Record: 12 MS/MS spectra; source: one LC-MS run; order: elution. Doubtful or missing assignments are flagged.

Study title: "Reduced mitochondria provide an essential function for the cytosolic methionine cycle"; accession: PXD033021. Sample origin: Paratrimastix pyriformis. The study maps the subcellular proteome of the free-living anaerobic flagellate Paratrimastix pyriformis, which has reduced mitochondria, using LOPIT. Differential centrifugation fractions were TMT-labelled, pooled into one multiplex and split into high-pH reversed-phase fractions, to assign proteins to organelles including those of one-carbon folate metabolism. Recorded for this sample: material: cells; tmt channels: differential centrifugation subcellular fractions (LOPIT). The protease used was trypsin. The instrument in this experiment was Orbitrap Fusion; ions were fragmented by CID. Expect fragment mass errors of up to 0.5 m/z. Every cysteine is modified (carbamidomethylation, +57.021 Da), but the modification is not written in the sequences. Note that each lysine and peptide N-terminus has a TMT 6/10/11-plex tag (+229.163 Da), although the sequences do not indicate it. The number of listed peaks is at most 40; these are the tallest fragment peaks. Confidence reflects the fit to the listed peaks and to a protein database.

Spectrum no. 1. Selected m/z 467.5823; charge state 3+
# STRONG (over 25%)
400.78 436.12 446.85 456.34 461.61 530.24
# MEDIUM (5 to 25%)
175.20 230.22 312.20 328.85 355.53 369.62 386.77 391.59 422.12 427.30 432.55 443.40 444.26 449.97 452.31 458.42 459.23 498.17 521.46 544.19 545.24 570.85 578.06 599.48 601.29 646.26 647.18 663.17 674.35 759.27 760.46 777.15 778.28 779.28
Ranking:
  LTTEQTADHR: firm
Fragment ions:
175.20	y1
312.20	y2
427.30	y3
443.40	b6-H2O++
452.31	b6++
461.61	parent-H2O+++
498.17	y4
599.48	y5

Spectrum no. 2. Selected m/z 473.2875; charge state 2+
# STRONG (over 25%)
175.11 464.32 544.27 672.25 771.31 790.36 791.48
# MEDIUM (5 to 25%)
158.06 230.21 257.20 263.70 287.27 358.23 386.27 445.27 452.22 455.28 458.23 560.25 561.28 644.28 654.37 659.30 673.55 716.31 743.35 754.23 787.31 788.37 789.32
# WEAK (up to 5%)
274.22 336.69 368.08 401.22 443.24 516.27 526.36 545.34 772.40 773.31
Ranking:
  GVSAQVR: fair
Fragment ions:
158.06	y1-NH3
175.11	y1
257.20	y2-NH3
274.22	y2
287.27	b1
358.23	a2
368.08	b2-H2O
386.27	b2
445.27	a3
455.28	b3-H2O
464.32	parent-H2O++
516.27	a4
526.36	b4-H2O
544.27	b4
545.34	b4 iso1
560.25	y5
561.28	y5 iso1
644.28	a5
654.37	b5-H2O
659.30	y6
672.25	b5
743.35	a6
754.23	b6-NH3
771.31	b6
772.40	b6 iso1

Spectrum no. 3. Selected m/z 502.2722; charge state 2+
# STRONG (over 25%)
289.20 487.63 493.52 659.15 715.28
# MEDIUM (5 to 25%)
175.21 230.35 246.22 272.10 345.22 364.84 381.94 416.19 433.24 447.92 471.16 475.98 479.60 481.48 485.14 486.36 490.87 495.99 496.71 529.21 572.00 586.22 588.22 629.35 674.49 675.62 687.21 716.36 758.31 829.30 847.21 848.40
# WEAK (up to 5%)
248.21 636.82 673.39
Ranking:
  DALGENR: good
Fragment ions:
175.21	y1
272.10	y2-NH3
289.20	y2
345.22	b1
416.19	b2
493.52	parent-H2O++
529.21	b3
586.22	b4
588.22	y5
659.15	y6
715.28	b5
716.36	b5 iso1
829.30	b6

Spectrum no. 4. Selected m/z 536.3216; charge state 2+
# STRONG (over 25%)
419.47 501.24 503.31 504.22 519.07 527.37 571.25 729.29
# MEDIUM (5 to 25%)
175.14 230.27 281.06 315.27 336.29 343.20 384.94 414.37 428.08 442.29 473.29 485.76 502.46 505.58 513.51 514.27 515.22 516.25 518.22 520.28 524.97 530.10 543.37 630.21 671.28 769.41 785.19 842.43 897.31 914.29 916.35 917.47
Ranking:
  LVEPTQR: fair
Fragment ions:
175.14	y1
315.27	a1
343.20	b1
414.37	a2
442.29	b2
501.24	y4
527.37	parent-H2O++
543.37	a3
571.25	b3
630.21	y5
729.29	y6
769.41	b5

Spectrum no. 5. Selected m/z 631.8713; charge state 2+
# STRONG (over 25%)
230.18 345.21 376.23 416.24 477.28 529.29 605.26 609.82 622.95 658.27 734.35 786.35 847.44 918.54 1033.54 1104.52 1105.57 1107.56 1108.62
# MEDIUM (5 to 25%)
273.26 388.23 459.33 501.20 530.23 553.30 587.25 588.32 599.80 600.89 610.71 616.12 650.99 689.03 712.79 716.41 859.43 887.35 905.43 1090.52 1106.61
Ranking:
  DALTGAEK: tentative
Fragment ions:
345.21	b1
376.23	y1
388.23	a2
416.24	b2
501.20	a3
529.29	b3
530.23	b3 iso1
622.95	parent-H2O++
716.41	y5-H2O
734.35	y5
847.44	y6
859.43	a7
887.35	b7
918.54	y7

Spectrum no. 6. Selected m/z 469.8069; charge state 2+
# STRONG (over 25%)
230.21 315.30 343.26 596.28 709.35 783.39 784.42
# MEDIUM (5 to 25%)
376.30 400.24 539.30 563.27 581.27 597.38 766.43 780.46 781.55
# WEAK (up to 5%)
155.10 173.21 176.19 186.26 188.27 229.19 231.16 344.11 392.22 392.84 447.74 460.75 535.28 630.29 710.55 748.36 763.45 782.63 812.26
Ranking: no peptide assigned

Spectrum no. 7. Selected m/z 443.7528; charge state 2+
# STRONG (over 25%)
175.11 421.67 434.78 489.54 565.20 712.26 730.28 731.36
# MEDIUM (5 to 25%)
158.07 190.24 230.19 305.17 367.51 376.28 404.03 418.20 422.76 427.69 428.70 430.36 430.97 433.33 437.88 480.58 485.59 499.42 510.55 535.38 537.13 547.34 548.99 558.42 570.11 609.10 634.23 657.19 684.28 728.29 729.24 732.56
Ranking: no confident match

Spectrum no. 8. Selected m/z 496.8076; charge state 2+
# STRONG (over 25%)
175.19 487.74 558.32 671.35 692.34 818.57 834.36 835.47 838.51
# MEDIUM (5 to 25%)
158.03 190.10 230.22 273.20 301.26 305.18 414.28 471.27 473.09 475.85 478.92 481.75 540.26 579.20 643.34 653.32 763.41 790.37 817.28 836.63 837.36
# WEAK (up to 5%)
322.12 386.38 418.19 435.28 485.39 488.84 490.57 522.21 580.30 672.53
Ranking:
  ALGSIFR: tentative
  ALGSFIR: speculative
Two adjacent residues could be the other way round.
Fragment ions (best match):
158.03	y1-NH3
175.19	y1
273.20	a1
301.26	b1
305.18	y2-NH3
322.12	y2
386.38	a2
414.28	b2
418.19	y3-NH3
435.28	y3
471.27	b3
487.74	parent-H2O++
522.21	y4
540.26	b4-H2O
558.32	b4
579.20	y5
580.30	y5 iso1
653.32	b5-H2O
671.35	b5
672.53	b5 iso1
692.34	y6
818.57	b6

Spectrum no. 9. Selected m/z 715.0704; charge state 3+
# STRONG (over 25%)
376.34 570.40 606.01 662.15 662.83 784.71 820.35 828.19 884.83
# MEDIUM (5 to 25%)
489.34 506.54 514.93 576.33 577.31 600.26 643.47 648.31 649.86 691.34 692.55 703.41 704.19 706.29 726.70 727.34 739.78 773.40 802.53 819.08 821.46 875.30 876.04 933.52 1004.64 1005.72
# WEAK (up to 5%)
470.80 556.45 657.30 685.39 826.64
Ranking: unassigned

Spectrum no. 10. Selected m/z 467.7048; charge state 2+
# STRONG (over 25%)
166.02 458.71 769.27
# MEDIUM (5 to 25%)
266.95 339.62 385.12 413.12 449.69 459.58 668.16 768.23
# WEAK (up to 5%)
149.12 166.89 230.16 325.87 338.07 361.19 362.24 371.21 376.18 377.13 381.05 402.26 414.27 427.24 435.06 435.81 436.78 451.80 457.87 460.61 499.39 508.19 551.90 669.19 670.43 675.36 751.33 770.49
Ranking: unidentified

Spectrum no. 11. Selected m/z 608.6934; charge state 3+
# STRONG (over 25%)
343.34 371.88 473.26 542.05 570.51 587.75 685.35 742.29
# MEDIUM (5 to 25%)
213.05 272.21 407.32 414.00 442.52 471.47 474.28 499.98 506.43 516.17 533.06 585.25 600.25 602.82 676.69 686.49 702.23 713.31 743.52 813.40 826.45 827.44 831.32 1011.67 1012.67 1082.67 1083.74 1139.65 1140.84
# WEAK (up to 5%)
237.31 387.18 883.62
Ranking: unidentified

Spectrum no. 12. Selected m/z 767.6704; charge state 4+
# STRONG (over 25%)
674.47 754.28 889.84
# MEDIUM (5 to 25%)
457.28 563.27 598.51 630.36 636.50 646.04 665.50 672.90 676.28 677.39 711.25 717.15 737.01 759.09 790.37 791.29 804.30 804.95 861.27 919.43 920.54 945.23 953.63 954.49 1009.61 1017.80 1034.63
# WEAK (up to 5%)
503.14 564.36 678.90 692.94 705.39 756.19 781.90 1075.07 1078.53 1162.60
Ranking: unidentified